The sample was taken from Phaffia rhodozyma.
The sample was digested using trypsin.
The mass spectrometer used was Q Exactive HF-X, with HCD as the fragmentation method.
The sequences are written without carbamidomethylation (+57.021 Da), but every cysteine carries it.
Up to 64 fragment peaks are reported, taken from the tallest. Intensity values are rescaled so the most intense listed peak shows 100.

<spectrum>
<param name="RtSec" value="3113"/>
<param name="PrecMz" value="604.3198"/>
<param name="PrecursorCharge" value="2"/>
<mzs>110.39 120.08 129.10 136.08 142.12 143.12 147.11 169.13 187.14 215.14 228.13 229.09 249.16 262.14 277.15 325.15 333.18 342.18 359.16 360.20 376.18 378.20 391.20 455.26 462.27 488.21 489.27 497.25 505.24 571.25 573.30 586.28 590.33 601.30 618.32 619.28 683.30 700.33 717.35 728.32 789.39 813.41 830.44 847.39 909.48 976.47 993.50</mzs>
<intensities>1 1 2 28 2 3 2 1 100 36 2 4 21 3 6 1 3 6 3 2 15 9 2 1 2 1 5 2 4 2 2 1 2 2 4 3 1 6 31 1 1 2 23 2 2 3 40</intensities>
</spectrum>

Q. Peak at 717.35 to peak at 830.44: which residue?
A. The gap amounts to 113.09; the matching residue is leucine or isoleucine (L/I) at residue mass 113.08.

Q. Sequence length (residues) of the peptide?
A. Peptide length = 10 residues.

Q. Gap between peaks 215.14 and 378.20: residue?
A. The spacing comes out at 163.06. That corresponds to tyrosine (Y), residue mass 163.06.

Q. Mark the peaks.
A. y1 +K 147.11 | y2 +D 262.14 | y3 +N 376.18 | y4 +I 489.27 | y6 +NN 717.35 | y7 +I 830.44 | y8 +Y 993.50 | y8++ 497.25 | b2 +TL 215.14 | b3 +Y 378.20 | y1-H2O 129.10 | y3-NH3 359.16 | y5-NH3 586.28 | y6-NH3 700.33 | y7-NH3 813.41 | y8-NH3 976.47 | a2 187.14 | int IN 228.13 | int NN 229.09 | int LY-CO 249.16 | int LY 277.15 | int INN 342.18 | int YIN 391.20 | int INNI 455.26 | int YINN 505.24 | imm Y 136.08

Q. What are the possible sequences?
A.
  TLYINNINDK [firm]

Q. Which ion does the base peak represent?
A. The annotation at m/z 187.14 is a2, which stands for the first 2 residues (TL), charge 1+, minus CO.

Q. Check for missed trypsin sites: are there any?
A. No site was missed.

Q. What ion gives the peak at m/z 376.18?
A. m/z 376.18 is identified as y3, representing the last 3 residues (NDK), charge 1+.

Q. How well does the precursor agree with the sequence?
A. From the calculated m/z, 604.3195, an error of +0.5 ppm follows.